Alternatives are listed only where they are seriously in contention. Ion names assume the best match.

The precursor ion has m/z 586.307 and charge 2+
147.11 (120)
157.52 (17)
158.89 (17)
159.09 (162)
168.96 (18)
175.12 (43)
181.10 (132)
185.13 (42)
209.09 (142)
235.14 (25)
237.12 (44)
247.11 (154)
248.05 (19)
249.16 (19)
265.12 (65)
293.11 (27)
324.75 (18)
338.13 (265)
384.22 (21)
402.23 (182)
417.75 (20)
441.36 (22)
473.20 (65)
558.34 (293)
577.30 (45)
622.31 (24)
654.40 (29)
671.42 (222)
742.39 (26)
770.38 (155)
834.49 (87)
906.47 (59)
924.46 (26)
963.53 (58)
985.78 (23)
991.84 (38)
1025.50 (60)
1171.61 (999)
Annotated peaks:
147.11 → y(1)+
402.23 → y(4)+
558.34 → y(5)+
671.42 → y(6)+
834.49 → y(7)+
417.75 → y(7)++
963.53 → y(8)+
209.09 → b(2)+
338.13 → b(3)+
770.38 → b(6)+
924.46 → b(8)+
1025.50 → b(9)+
384.22 → y(4)-H2O+
181.10 → a(2)+
742.39 → a(6)+
577.30 → precursor-H2O++
1171.61 → precursor+
265.12 → internal-EY-CO
293.11 → internal-EY
Peptide: [-17.0265]-QPEYIRPGTK
Probability correct: 99%
Elemental formula: C53H82N14O16
Monoisotopic mass: 1170.6033 Da
Share of listed intensity explained: 78%
Backbone bonds with an ion: 7 of 9
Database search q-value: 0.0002
Species: Caenorhabditis elegans
Observed mass: 1170.599 Da
Residues whose order the peaks leave open: Q1-P2, P7-G8

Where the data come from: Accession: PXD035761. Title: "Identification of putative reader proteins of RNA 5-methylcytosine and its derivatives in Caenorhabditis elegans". The origin of the sample is Caenorhabditis elegans. Conditions of this sample: material: whole worm lysate, RNA bait pulldown; time: gravid adult; medium: NGM plates with E. coli HB101. Enzyme: trypsin. What were the spectra measured on? Q Exactive. Processing: isotope clusters collapsed and converted to charge 1; other peaks left as measured.